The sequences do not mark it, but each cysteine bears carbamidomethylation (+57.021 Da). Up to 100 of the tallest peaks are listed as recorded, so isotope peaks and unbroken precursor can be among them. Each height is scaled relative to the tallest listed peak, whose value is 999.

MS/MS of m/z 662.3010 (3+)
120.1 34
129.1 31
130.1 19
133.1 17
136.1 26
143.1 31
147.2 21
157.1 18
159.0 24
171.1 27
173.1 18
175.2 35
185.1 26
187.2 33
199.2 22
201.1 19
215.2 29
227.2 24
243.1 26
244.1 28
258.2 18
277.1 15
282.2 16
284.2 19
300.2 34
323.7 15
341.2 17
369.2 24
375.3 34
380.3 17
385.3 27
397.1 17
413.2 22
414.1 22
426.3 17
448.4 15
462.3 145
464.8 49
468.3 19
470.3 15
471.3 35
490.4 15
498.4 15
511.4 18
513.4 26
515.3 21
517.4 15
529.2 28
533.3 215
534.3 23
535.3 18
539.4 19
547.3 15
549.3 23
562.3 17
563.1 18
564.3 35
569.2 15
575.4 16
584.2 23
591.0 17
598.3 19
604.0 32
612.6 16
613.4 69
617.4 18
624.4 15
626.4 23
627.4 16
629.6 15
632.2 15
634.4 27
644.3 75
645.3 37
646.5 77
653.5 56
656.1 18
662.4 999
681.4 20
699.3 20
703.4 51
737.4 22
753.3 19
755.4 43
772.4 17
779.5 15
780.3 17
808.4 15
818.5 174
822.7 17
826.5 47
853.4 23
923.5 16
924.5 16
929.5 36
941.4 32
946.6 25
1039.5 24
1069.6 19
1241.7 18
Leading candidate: LEGLGS(+79.97)SEADQDGLASTVR - tentative, 50%; or LEGLGSS(+79.97)EADQDGLASTVR - tentative, 45%
Taxon: Homo sapiens; Measured neutral mass: 1983.881 Da
Annotation for the first candidate: 533.3 = y5, 818.5 = y8, 462.3 = y4, 646.5 = y6, 703.4 = y7, 755.4 = b8-H3PO4, 929.5 = y9-NH3, 471.3 = b10-H3PO4²⁺, 175.2 = y1, 300.2 = b3, 375.3 = y3, 941.4 = b10-H3PO4, 215.2 = a2, 385.3 = a4, 243.1 = b2, 946.6 = y9, 1039.5 = b10, 534.3 = y5 13C, 853.4 = b8, 626.4 = b7-H3PO4, 584.2 = b11²⁺, 413.2 = b4, 515.3 = y5-H2O, 539.4 = b6-H3PO4, 753.3 = b15-H2O²⁺, 511.4 = b10-H2O²⁺, 282.2 = b3-H2O, 575.4 = b11-H2O²⁺, 470.3 = b5, 323.7 = y6²⁺

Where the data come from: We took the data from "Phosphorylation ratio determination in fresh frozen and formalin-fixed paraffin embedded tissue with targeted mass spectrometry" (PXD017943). The sample was sourced from Homo sapiens. Recorded for this sample: material: formalin-fixed paraffin-embedded brain tissue; clinical group: glioblastoma multiforme. Instrument: Orbitrap Fusion Lumos. Fragment tolerance: 0.5 m/z.